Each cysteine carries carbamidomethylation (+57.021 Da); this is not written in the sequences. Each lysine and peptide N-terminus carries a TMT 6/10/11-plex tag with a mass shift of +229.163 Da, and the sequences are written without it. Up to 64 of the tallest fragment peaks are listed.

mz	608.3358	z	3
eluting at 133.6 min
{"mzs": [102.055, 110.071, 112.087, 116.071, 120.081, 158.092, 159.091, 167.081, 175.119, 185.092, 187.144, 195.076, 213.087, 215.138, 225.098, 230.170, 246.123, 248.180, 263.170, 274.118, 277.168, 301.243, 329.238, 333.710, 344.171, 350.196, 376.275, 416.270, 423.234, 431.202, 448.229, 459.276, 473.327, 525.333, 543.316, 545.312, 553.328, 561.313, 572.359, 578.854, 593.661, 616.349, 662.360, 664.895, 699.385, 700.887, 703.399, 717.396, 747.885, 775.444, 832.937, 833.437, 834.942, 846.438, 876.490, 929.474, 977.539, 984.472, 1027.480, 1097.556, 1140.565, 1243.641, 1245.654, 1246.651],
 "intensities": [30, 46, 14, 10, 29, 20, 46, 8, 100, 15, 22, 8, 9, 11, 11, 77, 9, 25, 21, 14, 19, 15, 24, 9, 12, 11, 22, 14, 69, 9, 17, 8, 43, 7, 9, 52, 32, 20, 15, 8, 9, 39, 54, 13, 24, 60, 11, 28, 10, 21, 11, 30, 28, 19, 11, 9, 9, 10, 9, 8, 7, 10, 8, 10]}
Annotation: 175.12 (y1 +R), 423.23 (y3 +FT), 747.89 (y13++), 329.24 (b1 +V), 416.27 (b2 +S), 553.33 (b3 +H), 277.17 (b3++), 333.71 (b4++ +L), 700.89 (b11++), 158.09 (y1-NH3), 1027.48 (y9-NH3), 1140.57 (y10-NH3), 301.24 (a1), 525.33 (a3), 110.07 (imm. H), 112.09 (imm. R-NH3), 120.08 (imm. F), 230.17 (whole tag)
Candidates: {"VSHLLGINVTDFTR and a sodium ion in place of a proton (+21.982 Da), position not fixed by the fragments": "40%"}
Measured neutral mass: 1821.986 Da

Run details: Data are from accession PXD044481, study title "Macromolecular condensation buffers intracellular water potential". Source species: Mus musculus. The sample: material: primary lung fibroblasts; tmt channels: control, hypoosmotic, hyperosmotic, low temperature, high temperature (duplicates) mixed in one run. The protease here was trypsin. The instrument was Q Exactive, and the fragmentation method was HCD.